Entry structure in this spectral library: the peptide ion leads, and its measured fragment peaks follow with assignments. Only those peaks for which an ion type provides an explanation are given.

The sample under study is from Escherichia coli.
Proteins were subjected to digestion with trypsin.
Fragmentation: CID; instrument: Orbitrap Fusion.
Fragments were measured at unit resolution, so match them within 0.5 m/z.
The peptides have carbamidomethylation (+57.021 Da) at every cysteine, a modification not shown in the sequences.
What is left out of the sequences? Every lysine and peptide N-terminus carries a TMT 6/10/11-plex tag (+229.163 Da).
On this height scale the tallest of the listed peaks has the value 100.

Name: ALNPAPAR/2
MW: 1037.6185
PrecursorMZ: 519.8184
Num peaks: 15
175.0 9 y1+
273.2 9 a1+
301.2 12 b1+
326.2 14 y3-NH3+
343.2 5 y3+
414.1 14 y4+ or b2+
511.0 100 precursor-H2O++
528.3 17 b3+
625.4 16 y6+ or b4+
668.4 5 a5+
696.4 36 b5+
697.5 5 b5+ isotope
738.3 18 y7+
846.4 5 b7-H2O+
864.5 24 b7+
Estimated probability: 98%